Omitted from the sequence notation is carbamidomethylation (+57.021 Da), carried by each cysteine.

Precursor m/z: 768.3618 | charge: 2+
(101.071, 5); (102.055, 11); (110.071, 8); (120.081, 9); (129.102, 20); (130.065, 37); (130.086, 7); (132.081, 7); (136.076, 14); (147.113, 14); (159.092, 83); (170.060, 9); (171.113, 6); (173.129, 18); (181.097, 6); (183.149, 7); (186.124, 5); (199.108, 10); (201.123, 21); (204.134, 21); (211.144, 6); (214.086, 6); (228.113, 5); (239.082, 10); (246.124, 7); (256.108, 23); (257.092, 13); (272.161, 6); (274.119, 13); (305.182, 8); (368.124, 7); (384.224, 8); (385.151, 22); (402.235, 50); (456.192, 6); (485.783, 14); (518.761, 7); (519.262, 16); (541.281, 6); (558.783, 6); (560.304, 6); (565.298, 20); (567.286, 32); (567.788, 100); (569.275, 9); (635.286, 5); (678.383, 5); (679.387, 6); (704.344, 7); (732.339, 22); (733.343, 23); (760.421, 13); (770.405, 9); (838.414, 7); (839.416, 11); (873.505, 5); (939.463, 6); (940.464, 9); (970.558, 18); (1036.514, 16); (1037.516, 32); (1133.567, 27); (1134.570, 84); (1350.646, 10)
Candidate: WSEPPTCIYPTGK, very high, 99%
Mods: only the fixed ones
Theoretical neutral mass: 1534.7126 Da
Precursor mass error: -2.3 ppm
Bond coverage: 11 of 12
From protein: Complement factor H-related 1 (Cfhr1, Q61406)
Taxon: Mus musculus
Order taken from the database: W1-S2
Peak assignments: 159.09 W immonium, 402.24 y4, 567.29 y10^2, 1133.57 y10, 256.11 b2-18, 385.15 b3-18, 732.34 int. PPTCIY, 204.13 y2, 565.30 y5, 129.10 y1-18, 1036.51 y9, 147.11 y1, 136.08 Y immonium, 274.12 b2, 102.06 E immonium, 569.28 int. PPTCI, 305.18 y3, 384.22 y4-18, 518.76 y9^2, 246.12 a2, 130.09 y1-17, 838.41 y7, 939.46 y8, 456.19 int. PPTC, 678.38 y6, 186.12 y2-18, 635.29 int. PTCIY

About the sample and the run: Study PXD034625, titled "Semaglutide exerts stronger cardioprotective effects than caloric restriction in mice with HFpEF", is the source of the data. The material is from Mus musculus. The sample: material: blood plasma. The protease used was trypsin. These are HCD spectra.